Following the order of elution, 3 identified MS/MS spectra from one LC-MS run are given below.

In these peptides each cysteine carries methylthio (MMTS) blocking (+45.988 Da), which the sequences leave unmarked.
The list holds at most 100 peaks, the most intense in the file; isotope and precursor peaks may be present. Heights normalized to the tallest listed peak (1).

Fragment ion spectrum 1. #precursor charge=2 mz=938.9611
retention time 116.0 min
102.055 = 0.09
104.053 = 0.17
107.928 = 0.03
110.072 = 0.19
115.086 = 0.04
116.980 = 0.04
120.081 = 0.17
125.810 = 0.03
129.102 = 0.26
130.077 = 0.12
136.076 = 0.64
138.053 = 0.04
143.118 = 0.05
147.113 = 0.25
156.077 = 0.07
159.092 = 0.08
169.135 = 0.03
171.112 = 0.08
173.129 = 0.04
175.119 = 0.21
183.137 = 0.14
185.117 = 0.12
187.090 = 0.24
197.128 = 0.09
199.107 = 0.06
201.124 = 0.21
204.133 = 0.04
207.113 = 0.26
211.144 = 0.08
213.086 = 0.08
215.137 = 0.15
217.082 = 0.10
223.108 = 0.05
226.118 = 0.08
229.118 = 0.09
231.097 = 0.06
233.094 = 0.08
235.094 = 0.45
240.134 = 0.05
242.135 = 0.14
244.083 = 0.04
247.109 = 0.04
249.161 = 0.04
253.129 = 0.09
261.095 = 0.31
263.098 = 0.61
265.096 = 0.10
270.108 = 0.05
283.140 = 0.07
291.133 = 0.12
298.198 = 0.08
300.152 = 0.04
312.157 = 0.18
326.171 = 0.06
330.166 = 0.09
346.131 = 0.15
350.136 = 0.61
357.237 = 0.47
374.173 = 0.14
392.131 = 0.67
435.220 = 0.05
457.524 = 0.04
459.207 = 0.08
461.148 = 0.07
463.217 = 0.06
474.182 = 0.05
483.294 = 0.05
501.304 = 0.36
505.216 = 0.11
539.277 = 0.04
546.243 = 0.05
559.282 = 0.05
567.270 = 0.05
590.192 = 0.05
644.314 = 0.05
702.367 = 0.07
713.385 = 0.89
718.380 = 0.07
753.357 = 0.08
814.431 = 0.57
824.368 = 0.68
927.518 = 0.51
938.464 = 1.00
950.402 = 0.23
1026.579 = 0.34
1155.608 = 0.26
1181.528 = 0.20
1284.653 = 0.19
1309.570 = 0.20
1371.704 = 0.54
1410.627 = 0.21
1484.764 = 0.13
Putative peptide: MMELSEEVLTPDGSPIK selected as M+1
Posterior probability: 0.99
Competing matches: none in contention
Modified residues: none
Intensity explained: 41%
Bond coverage: 8 of 16
Peaks accounted for:
- 147.113: y1
- 501.304: y5
- 713.385: y7
- 814.431: y8
- 927.518: y9
- 1026.579: y10
- 1371.704: y13
- 392.131: b3
- 505.216: b4
- 129.102: y1-18
- 483.294: y5-18
- 235.094: a2
- 938.464: precursor^2
- 270.108: PDG internal
- 312.157: ELS-18 internal
- 330.166: ELS internal
- 374.173: MEL internal
- 459.207: ELSE internal
- 102.055: imm(E)
- 104.053: imm(M)

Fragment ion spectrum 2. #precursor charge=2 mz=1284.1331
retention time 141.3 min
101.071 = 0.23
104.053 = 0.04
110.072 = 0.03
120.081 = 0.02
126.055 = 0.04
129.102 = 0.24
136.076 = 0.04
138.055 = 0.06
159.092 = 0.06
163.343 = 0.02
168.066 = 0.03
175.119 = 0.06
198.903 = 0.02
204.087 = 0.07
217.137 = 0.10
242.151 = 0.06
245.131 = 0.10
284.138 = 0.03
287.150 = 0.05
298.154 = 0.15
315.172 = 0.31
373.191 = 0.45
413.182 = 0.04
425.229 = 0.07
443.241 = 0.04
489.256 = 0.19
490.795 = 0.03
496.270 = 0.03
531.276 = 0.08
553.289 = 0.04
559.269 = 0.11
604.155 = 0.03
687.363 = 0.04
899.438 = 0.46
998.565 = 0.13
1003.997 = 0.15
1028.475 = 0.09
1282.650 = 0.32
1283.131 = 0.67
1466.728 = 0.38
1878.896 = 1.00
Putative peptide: MLQWKPWEPLVEEPPTDQWR selected as M+2
Posterior probability: 0.90
Competing matches: none in contention
Modified residues: none
Intensity explained: 72%
Bond coverage: 9 of 19
Peaks accounted for:
- 175.119: y1
- 489.256: y3
- 899.438: y7
- 1028.475: y8
- 1466.728: y12
- 1878.896: y15
- 1003.997: y16^2
- 245.131: b2
- 373.191: b3
- 559.269: b4
- 687.363: b5
- 217.137: a2
- 531.276: a4
- 1283.131: precursor^2
- 242.151: LQ internal
- 284.138: PW internal
- 413.182: PWE internal
- 443.241: QWK internal
- 101.071: imm(Q)
- 104.053: imm(M)
- 159.092: imm(W)

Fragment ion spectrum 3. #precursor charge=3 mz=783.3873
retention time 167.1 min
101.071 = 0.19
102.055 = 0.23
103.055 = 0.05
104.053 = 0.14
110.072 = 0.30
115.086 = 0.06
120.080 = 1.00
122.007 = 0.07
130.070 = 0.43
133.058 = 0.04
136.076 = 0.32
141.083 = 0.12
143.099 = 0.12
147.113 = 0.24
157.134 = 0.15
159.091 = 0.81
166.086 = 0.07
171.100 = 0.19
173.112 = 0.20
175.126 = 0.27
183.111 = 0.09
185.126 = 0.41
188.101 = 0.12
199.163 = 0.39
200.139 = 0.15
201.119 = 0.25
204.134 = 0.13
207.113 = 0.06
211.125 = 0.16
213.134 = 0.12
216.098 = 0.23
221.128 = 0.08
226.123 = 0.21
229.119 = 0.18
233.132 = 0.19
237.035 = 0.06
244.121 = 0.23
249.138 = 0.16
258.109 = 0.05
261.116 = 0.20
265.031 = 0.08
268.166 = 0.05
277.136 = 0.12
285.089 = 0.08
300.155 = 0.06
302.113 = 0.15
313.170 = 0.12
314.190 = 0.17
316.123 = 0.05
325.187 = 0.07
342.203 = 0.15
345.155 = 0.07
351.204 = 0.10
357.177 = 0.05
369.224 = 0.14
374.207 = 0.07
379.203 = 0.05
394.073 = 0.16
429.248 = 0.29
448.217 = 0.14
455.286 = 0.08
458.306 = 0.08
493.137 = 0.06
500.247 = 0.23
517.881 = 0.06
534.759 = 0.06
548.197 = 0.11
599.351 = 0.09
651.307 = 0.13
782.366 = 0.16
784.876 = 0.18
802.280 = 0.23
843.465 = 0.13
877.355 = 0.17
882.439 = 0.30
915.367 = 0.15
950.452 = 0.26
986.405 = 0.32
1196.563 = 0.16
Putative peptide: RDLDPGEVWEVVGELGDGAFGK selected as M+3
Posterior probability: 0.90
Competing matches: none in contention
Modified residues: none
Intensity explained: 26%
Bond coverage: 8 of 21
Peaks accounted for:
- 147.113: y1
- 204.134: y2
- 351.204: y3
- 651.307: y7
- 950.452: y10
- 500.247: b4
- 882.439: b8
- 534.759: b9^2
- 300.155: GEL internal
- 357.177: GELG internal
- 102.055: imm(E)
- 120.080: imm(F)
- 159.091: imm(W)

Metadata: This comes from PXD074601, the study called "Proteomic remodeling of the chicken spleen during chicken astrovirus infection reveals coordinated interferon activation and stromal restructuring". Biological source: Gallus gallus. The study asks how chicken astrovirus infection, linked to white chick syndrome, changes the spleen proteome. Twenty-one-day-old specific-pathogen-free White Leghorn chickens were orally infected with the virus or given PBS, and spleens taken 4 days later were compared by label-free quantitative proteomics and integrated with earlier RNA-seq data. Recorded for this sample: strain: specific-pathogen-free White Leghorn; material: spleen; time: 4 days post-infection. Peptides were produced with trypsin as the protease. The peptides were measured on Q Exactive.